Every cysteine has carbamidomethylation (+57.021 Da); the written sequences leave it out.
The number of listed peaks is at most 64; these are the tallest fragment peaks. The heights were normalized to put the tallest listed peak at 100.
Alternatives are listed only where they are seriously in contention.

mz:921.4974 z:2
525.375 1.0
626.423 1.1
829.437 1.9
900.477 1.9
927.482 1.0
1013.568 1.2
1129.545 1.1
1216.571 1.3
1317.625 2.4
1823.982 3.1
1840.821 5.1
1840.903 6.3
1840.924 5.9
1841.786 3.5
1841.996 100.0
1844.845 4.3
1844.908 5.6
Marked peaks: 829.437: y8, 900.477: y9, 1129.545: y12, 1216.571: y13, 1317.625: y14, 525.375: b5, 626.423: b6, 1013.568: b11, 1841.996: p
Likeliest peptide: KIAVLTSGGDAPGMNAALR
Certainty: 0.90
Calculated mass: 1840.9829 Da
Mass error: -1.4 ppm
Explained intensity: 76%
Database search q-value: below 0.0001
Organism: Chryseobacterium nematophagum
Measured neutral mass: 1840.980 Da
Order not fixed by the main ion series: K1-L5, G8-D10, P12-R19

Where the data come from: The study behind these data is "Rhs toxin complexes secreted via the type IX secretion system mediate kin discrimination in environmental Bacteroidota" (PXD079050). The specimen is from Chryseobacterium nematophagum. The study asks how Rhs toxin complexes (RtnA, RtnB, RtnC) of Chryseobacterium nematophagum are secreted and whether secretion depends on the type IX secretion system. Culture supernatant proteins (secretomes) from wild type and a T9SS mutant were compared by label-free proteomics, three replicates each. Sample conditions: material: culture supernatant (secreted proteins); time: overnight culture; extract: TCA precipitation. The protease used was trypsin. These spectra were measured on timsTOF HT.